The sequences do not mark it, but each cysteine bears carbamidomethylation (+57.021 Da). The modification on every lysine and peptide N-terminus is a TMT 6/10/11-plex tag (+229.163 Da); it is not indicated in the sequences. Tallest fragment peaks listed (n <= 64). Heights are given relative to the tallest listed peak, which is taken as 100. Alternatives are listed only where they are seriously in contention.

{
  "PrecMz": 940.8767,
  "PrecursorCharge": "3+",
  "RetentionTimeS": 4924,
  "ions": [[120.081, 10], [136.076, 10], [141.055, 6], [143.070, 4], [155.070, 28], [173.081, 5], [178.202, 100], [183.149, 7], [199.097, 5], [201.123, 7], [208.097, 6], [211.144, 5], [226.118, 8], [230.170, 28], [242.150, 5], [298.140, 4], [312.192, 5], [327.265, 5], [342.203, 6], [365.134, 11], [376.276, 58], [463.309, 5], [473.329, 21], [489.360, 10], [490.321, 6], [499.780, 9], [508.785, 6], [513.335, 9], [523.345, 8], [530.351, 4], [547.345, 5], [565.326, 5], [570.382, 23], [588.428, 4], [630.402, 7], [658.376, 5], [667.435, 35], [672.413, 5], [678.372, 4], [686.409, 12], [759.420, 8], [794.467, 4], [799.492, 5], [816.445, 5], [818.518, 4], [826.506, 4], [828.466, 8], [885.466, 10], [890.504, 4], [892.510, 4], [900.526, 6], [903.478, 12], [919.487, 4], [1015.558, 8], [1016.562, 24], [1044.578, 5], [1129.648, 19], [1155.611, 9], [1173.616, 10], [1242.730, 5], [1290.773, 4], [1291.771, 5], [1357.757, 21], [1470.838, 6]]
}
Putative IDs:
  FLGPDGSLLLDLLQLAEEPPPK, probability 99%
PTMs: only the fixed ones; Chemical formula: C126[13C]8H216N26[15N]2O37; Calculated monoisotopic mass: 2819.6090 Da; Mass error: -0.3 ppm; Matched intensity: 43%; Cleavages seen: 14 of 21; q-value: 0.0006; From protein: Nicotinate phosphoribosyltransferase (Naprt, Q8CC86); Location: 426-447; Protein's organism: Mus musculus; Neutral mass: 2819.608 Da; Residues whose order the peaks leave open: F1-L2, P4-D5, L13-E18
Fragment ions: y1 at 376.28; y2 at 473.33; y3 at 570.38; y4 at 667.44; b2 at 490.32; b3 at 547.35; b5 at 759.42; b6 at 816.45; b7 at 903.48; b8 at 1016.56; b9 at 1129.65; b10 at 1242.73; b11 at 1357.76; b12 at 1470.84; b7-H2O at 885.47; internal LLD at 342.20; immonium F at 120.08; cleaved tag at 230.17
Looks chimeric with: LISELDDGTLM[Oxidation]VLVNYIYFK, charge 3, m/z 940.86; its peaks: y2 at 523.35; b4 at 672.41; y3 at 686.41; y4 at 799.49; b6 at 900.53; b7 at 1015.56; b9 at 1173.62

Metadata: Sample species: Mus musculus. Sample conditions: run type: fraction series; material: liver; genotype: Hlcs floxed; time: 24 h fasted; tmt mix: eGFP-injected control and iCre-injected Hlcs liver knockout; fraction: 12. The protein sample was treated with trypsin for digestion. Precursors were fragmented using HCD; instrument: Orbitrap Fusion Lumos.